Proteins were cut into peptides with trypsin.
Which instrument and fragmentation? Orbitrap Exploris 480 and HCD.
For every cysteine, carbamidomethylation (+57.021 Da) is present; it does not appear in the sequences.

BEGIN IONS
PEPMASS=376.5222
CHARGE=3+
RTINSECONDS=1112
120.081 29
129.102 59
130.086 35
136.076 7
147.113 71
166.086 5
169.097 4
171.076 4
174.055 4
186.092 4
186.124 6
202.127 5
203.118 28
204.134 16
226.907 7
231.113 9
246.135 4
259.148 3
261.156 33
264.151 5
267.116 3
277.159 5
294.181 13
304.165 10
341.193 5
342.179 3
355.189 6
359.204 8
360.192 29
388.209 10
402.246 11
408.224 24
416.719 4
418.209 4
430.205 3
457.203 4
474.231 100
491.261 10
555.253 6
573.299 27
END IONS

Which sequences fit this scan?
RTTDVM[Oxidation]FGGK, very high, 99%

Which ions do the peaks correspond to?
imm F (120.081), y1-H2O (129.102), y1-NH3 (130.086), y1 (147.113), y2-H2O (186.124), y2 (204.134), y3 (261.156), b3-H2O (341.193), b3-NH3 (342.179), precursor-CH4SO(3+) (355.189), b3 (359.204), y4 (408.224), b4-NH3 (457.203), b4 (474.231), y5-CH4SO (491.261), b5 (573.299)

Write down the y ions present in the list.
y1, y2, y3 and y4.